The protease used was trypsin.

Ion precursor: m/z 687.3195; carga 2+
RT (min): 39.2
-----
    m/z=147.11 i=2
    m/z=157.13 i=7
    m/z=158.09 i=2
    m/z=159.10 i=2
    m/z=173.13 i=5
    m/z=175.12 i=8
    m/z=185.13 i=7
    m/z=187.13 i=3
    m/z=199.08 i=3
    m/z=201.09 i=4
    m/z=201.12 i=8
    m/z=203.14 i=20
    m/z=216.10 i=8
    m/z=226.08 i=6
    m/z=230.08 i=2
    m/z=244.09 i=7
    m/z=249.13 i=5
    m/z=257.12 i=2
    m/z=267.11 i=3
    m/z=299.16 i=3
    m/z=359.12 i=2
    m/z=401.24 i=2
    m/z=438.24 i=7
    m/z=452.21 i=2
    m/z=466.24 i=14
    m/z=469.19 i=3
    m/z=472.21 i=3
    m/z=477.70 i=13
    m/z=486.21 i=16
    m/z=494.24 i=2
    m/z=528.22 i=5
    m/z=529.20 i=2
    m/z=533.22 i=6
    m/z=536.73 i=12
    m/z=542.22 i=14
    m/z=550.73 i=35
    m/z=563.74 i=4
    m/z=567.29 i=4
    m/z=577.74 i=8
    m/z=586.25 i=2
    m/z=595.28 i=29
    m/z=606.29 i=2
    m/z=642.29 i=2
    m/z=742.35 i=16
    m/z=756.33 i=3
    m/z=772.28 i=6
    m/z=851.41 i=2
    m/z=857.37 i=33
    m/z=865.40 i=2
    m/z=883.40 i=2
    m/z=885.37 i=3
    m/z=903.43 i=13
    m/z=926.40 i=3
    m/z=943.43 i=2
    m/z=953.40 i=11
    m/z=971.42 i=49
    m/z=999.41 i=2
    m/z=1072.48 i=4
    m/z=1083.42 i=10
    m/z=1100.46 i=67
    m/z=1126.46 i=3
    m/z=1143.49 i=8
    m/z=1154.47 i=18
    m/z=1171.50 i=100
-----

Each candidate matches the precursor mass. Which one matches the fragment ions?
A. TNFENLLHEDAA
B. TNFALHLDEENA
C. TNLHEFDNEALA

C

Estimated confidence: almost certain
Interpreted peaks: 1171.50 [b10]; 1100.46 [b9]; 971.42 [b8]; 550.73 [b9^2]; 857.37 [b7]; 595.28 [b5]; 203.14 [y2]; 1154.47 [b10-NH3]; 742.35 [b6]; 486.21 [b8^2]; 466.24 [b4]; 542.22 [b9-NH3^2]; 477.70 [b8-NH3^2]; 953.40 [b8-H2O]; 1083.42 [b9-NH3]; 216.10 [b2]; 577.74 [b10-NH3^2]; 438.24 [a4]; 185.13 [y2-H2O]; 244.09 [NE internal]; 226.08 [NE-H2O internal]; 567.29 [a5]; 201.09 [EA internal]; 267.11 [HE internal]; 230.08 [DN internal]; 529.20 [HEFD internal]; 586.25 [b10^2]; 943.43 [a8]; 359.12 [DNE internal]; 494.24 [NLHE internal]